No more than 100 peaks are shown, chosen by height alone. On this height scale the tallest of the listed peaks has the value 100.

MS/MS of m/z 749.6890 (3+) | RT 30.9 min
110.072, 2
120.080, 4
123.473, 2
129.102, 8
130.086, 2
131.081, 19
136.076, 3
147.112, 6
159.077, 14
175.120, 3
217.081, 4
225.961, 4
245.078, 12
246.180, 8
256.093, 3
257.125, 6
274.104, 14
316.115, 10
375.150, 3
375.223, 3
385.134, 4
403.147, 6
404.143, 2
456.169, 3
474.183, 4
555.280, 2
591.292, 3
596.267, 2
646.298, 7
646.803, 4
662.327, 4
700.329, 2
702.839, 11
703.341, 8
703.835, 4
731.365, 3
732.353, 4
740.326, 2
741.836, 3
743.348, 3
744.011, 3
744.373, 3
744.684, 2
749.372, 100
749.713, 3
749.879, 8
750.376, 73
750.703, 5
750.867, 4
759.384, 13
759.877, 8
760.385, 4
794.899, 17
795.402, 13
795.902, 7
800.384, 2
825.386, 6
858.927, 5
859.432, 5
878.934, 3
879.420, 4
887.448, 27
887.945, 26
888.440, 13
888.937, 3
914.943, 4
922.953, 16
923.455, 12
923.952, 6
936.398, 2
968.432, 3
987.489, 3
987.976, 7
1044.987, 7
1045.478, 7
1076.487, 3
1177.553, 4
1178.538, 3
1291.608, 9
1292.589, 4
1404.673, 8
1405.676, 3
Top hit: SADEAGQALLNTGH(cam)YASEEVK 0.75
Matched peaks: 147.112: y1, 246.180: y2, 375.223: y3, 591.292: y5, 662.327: y6, 825.386: y7, 1076.487: y9, 1177.553: y10, 1291.608: y11, 646.298: y11^2+, 1404.673: y12, 702.839: y12^2+, 759.384: y13^2+, 794.899: y14^2+, 858.927: y15^2+, 887.448: y16^2+, 922.953: y17^2+, 987.489: y18^2+, 1044.987: y19^2+, 159.077: b2, 274.104: b3, 403.147: b4, 474.183: b5, 129.102: y1-18, 130.086: y1-17, 878.934: y16-17^2+, 256.093: b3-18, 385.134: b4-18, 456.169: b5-18, 131.081: a2, 375.150: a4, 744.011: p-17^3+, 217.081: int(SE), 245.078: int(DE), 257.125: int(AGQ), 316.115: int(ADE), 110.072: Imm-H, 136.076: Imm-Y, 646.803: y11^2+ 13C, 703.341: y12^2+ 13C, 795.402: y14^2+ 13C, 795.902: y14^2+ 13C2, 859.432: y15^2+ 13C, 887.945: y16^2+ 13C, 888.440: y16^2+ 13C2, 888.937: y16^2+ 13C3, 923.455: y17^2+ 13C, 923.952: y17^2+ 13C2, 1405.676: y12 13C

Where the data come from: Source organism: Scophthalmus maximus. Experimental condition: material: liver lipid droplets; time: 48 hours post-injection; treatment: PBS injection (control). Enzymatic digestion was performed using trypsin. Spectra were acquired by HCD fragmentation; the instrument was Q Exactive HF.